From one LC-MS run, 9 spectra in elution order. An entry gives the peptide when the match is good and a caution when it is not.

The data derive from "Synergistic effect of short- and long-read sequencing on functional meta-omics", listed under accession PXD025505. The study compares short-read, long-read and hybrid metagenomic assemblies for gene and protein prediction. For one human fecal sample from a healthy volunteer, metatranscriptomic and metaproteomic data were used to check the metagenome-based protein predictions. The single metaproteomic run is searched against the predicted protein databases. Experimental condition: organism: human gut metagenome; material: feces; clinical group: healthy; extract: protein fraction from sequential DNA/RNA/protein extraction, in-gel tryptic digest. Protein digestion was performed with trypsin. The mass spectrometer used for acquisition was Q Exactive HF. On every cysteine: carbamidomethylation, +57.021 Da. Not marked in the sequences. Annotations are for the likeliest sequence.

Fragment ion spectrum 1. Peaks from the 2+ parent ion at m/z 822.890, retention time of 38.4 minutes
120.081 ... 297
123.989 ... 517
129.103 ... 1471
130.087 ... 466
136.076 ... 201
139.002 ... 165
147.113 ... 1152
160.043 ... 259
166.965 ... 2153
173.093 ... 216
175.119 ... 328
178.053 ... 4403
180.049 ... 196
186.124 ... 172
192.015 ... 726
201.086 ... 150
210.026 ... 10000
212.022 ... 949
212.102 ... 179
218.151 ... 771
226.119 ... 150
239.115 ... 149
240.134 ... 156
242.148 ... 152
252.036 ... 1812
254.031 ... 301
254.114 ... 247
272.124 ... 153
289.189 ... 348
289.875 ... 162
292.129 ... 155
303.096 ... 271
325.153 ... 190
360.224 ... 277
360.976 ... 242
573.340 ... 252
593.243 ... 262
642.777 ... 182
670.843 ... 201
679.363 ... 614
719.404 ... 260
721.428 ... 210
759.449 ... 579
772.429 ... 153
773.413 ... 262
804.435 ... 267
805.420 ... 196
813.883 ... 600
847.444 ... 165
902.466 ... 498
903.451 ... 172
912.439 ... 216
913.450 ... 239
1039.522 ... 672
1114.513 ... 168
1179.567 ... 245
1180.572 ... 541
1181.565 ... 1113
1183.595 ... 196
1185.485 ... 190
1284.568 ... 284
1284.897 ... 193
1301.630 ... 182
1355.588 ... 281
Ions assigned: 120.08 is immonium F, 129.10 is y1-H2O, 130.09 is y1-NH3, 147.11 is y1, 173.09 is a2, 201.09 is b2, 218.15 is y2, 242.15 is int VAA, 254.11 is b3-H2O, 272.12 is b3, 289.19 is y3, 325.15 is b4-H2O, 360.22 is y4, 573.34 is y6, 593.24 is b11(2+), 642.78 is b12(2+), 773.41 is y8, 813.88 is parent-NH3(2+), 902.47 is y9, 1039.52 is y10, 1185.49 is b11, 1284.57 is b12, 1301.63 is y12, 1355.59 is b13
Candidate: EAAADFHEAENVAAAK picked at isotope +1
How sure: firm
Bond coverage: 12 of 15; Order not shown by the fragments: E1-A2, D5-F6, A9-E10

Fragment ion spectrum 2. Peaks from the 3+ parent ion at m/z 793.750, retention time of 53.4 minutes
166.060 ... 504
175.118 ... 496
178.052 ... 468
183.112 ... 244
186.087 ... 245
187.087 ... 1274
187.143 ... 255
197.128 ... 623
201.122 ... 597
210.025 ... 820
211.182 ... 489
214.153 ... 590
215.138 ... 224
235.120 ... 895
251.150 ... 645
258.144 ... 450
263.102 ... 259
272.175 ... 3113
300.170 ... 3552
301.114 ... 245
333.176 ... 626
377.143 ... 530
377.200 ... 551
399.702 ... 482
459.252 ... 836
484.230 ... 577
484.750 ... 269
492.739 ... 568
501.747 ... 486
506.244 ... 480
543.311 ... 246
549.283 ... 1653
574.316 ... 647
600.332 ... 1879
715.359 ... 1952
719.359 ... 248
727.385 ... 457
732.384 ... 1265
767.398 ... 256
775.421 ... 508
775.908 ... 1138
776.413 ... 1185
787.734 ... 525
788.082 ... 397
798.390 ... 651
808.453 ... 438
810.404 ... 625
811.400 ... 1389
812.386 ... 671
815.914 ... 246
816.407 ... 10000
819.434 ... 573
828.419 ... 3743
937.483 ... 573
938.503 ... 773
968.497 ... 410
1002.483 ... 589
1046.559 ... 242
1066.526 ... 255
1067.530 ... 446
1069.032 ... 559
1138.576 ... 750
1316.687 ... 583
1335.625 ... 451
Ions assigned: 214.15 is a2, 258.14 is y2-H2O, 377.20 is y3, 506.24 is y4, 727.39 is y13(2+), 767.40 is y14-NH3(2+), 775.91 is y14(2+), 776.41 is y14(2+) isotope, 787.73 is parent-NH3(3+), 810.40 is b7-H2O, 811.40 is b7-NH3, 819.43 is y7, 828.42 is b7, 1046.56 is y9, 1069.03 is y19(2+), 1316.69 is y12
Candidate: QLSLDRDPHGNVQVSLIETEK picked at isotope +1
How sure: good
Bond coverage: 8 of 20; Order not shown by the fragments: Q1-L2, S3-D7, G10-V12, Q13-V14, S15-I17, T19-K21

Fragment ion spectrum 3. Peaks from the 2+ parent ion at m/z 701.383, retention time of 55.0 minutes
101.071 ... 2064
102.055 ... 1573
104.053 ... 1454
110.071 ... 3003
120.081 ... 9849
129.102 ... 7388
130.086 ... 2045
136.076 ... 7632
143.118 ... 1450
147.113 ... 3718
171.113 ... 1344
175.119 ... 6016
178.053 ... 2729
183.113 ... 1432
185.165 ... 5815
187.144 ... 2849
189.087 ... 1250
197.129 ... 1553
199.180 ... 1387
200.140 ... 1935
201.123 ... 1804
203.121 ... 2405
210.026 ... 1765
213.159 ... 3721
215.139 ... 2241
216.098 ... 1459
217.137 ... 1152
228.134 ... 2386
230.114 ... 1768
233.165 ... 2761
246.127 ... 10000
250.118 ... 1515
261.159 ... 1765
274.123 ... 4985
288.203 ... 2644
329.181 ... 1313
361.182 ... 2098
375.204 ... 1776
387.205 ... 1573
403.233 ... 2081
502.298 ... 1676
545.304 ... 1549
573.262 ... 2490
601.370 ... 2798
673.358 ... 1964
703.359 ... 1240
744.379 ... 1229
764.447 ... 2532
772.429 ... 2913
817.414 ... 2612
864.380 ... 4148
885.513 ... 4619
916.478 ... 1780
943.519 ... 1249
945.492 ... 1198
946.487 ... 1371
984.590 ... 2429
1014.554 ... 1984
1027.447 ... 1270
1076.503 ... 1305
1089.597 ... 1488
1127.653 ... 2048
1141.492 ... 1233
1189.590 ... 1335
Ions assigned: 102.06 is immonium E, 129.10 is y1-H2O, 130.09 is y1-NH3, 147.11 is y1, 200.14 is y2-H2O, 201.12 is y2-NH3, 228.13 is int VGA, 246.13 is a2, 274.12 is b2, 329.18 is y4-NH3, 387.21 is b3, 403.23 is y5, 502.30 is y6, 601.37 is y7, 943.52 is y10, 1014.55 is y11, 1127.65 is y12
Candidate: CILAENVVVGAGAK picked at isotope +1
How sure: firm
Bond coverage: 7 of 13; Order not shown by the fragments: C1-I2, E5-V7, G10-A13

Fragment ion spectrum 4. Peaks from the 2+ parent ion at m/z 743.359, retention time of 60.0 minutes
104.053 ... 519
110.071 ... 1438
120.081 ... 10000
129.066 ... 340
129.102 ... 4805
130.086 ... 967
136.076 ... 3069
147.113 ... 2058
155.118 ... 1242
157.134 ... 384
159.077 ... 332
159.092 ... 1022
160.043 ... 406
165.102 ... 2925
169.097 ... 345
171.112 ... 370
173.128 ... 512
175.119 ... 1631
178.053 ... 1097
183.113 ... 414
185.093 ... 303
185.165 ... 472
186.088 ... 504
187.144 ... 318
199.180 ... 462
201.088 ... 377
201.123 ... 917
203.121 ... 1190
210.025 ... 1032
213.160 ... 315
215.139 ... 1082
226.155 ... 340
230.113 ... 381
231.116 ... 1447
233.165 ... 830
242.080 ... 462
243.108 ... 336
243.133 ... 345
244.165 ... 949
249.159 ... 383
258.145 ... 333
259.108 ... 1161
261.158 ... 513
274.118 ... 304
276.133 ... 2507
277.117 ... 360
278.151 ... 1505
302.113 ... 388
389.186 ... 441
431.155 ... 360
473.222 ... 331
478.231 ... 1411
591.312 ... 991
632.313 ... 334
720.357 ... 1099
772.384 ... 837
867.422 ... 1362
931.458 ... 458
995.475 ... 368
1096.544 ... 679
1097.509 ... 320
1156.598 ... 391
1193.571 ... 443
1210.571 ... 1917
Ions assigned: 104.05 is immonium M, 120.08 is immonium F, 129.10 is y1-H2O, 130.09 is y1-NH3, 147.11 is y1, 201.09 is int AE, 215.14 is int EL-CO, 230.11 is int TQ, 243.11 is int QN, 243.13 is int EL, 259.11 is b2-NH3, 276.13 is b2, 277.12 is int FE, 278.15 is y2, 389.19 is y3-H2O, 478.23 is y4, 591.31 is y5, 720.36 is y6, 867.42 is y7, 995.48 is y8, 1210.57 is y10
Candidate: FQNTQFELAEMK
How sure: firm
Bond coverage: 8 of 11; Termini: one end was not made by the enzyme; Order not shown by the fragments: F1-Q2, N3-T4, A9-E10

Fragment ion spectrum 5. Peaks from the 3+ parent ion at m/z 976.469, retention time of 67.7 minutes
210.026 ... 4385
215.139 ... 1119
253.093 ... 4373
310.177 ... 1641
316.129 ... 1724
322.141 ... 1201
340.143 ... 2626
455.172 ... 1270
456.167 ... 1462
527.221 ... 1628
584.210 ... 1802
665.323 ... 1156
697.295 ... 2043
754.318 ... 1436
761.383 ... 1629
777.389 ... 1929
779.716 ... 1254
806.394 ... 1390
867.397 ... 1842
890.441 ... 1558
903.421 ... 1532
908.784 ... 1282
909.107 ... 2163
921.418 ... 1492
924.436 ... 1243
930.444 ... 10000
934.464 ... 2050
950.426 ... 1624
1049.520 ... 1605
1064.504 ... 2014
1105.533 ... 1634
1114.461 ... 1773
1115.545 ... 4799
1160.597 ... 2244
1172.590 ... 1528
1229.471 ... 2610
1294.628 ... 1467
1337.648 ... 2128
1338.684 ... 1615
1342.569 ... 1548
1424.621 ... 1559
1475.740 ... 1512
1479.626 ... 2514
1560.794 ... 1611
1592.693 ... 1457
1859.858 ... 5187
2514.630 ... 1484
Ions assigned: 215.14 is int IT, 253.09 is int HD, 310.18 is y2, 322.14 is int GTY, 340.14 is b3, 455.17 is b4, 527.22 is y4, 584.21 is b5, 697.30 is b6, 754.32 is b7, 867.40 is b8, 921.42 is y16-H2O(2+), 930.44 is y16(2+), 950.43 is b9-H2O, 1049.52 is b10-H2O, 1114.46 is y9, 1115.55 is y20(2+), 1229.47 is y10, 1342.57 is y11, 1479.63 is y12, 1592.69 is y13, 1859.86 is y16
Candidate: AMHDELGITVPVALHLDHGTYEGCYK picked at isotope +1
How sure: firm
Bond coverage: 14 of 25; Order not shown by the fragments: A1-H3, T9-V10, P11-A13, H18-E22, G23-C24, Y25-K26

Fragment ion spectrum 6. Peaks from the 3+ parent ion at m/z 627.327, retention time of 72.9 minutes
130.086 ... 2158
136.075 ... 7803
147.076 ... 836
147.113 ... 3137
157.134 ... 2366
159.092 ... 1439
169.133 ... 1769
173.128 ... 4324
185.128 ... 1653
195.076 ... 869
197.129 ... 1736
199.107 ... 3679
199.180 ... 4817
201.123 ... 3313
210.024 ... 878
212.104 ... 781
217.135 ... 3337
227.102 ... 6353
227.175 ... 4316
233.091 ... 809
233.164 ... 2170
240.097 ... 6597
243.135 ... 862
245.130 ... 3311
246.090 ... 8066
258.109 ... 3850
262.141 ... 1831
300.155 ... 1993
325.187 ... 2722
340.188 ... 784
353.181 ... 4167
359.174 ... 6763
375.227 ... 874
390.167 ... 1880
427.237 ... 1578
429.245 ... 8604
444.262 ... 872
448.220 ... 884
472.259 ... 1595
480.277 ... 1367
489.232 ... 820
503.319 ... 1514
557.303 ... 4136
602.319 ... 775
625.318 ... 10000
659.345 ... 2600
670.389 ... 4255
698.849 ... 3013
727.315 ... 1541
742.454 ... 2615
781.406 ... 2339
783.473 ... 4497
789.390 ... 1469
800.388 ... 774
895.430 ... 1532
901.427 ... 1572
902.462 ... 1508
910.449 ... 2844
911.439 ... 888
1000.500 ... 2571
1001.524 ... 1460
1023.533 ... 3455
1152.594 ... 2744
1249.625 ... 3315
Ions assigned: 130.09 is y1-NH3, 136.08 is immonium Y, 147.11 is y1, 240.10 is b2-H2O, 258.11 is b2, 262.14 is y2, 340.19 is int PEI, 353.18 is b3-H2O, 503.32 is y4, 625.32 is y10(2+), 698.85 is y11(2+), 781.41 is y6, 910.45 is y7, 1023.53 is y8, 1249.63 is y10
Candidate: EQLIFPEIEYDK[Methyl]VDK
How sure: tentative
Close rivals: EQIIFPEIEYDKVD[Methyl]K [speculative]; EQIIFPEIEYDK[Methyl]VDK [speculative]

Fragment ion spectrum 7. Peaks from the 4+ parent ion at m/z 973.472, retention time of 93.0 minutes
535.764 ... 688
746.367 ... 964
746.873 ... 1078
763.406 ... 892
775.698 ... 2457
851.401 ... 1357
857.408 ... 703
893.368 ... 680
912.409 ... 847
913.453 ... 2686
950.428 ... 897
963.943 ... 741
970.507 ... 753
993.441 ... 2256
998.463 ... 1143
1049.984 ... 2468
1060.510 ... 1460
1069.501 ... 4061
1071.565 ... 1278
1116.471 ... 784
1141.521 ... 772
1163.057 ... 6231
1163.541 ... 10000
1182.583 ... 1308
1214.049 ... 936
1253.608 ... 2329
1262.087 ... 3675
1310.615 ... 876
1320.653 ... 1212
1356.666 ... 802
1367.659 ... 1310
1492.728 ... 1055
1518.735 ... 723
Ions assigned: 746.37 is y14(2+), 746.87 is y14(2+) isotope, 763.41 is y7, 775.70 is y21(3+), 851.40 is b8, 993.44 is y18(2+), 998.46 is b9, 1049.98 is y19(2+), 1069.50 is b10, 1182.58 is b11, 1253.61 is b12, 1262.09 is y23(2+), 1367.66 is b13
Candidate: SMADHPIVFALANPTPEISYEDAMASRPDVLMSTGR picked at isotope +1
How sure: fair
Close rivals: SMADHPIVFALANPTPEISYEDAM[Oxidation]AARPDVLMSTGR picked at isotope +1 [speculative]

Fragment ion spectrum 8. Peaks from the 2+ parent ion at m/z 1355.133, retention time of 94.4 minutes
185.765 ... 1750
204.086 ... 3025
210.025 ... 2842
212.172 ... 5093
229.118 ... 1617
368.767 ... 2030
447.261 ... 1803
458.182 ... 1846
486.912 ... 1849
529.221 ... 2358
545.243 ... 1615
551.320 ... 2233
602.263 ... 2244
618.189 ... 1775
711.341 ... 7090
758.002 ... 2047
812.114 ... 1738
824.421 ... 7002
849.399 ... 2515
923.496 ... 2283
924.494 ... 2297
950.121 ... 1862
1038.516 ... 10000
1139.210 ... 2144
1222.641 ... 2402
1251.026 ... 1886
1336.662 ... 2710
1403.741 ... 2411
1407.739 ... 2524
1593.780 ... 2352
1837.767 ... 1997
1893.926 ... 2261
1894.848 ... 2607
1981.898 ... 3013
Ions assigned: 229.12 is b2, 458.18 is b4, 529.22 is b5, 551.32 is y5, 711.34 is y6, 824.42 is y7, 923.50 is y8, 924.49 is y8 isotope, 1038.52 is y9, 1222.64 is y11, 1336.66 is y12, 1407.74 is y13, 1593.78 is y15, 1893.93 is y18
Candidate: DLNDAAQSGNEDAANAIDVLCYGIAK picked at isotope +1
How sure: tentative
Close rivals: DLNDAAQSGN[Deamidated]EDAANAIDVLCYGIAK [speculative]

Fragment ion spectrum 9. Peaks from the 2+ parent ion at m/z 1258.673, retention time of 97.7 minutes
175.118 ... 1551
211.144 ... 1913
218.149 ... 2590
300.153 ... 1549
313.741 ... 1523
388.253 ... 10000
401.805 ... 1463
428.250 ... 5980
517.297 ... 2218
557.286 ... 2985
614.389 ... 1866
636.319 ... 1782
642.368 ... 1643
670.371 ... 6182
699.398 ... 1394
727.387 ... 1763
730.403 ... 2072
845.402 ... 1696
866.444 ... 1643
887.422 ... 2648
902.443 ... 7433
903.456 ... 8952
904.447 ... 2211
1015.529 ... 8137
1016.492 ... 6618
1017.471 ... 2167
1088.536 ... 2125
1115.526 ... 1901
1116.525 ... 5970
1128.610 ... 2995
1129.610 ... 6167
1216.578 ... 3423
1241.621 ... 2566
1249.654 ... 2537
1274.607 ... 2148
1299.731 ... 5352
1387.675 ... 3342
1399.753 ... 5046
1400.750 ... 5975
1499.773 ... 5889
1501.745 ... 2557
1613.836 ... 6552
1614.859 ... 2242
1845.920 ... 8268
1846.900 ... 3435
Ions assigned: 218.15 is y2, 300.15 is int LAD, 388.25 is y4, 428.25 is b4, 517.30 is y5, 557.29 is b5, 670.37 is b6, 699.40 is a7, 727.39 is b7, 730.40 is y7, 887.42 is b8, 902.44 is y9, 1015.53 is y10, 1115.53 is b10, 1116.53 is b10 isotope, 1128.61 is y11, 1129.61 is y11 isotope, 1216.58 is b11, 1399.75 is y14, 1400.75 is y14 isotope, 1499.77 is b14
Candidate: KLADELGCEVTGLLLGDNVEGIAK picked at isotope +2
How sure: firm
Bond coverage: 14 of 23; Order not shown by the fragments: K1-D4, E9-V10, G12-L13, G16-D17, N18-V19, G21-I22, A23-K24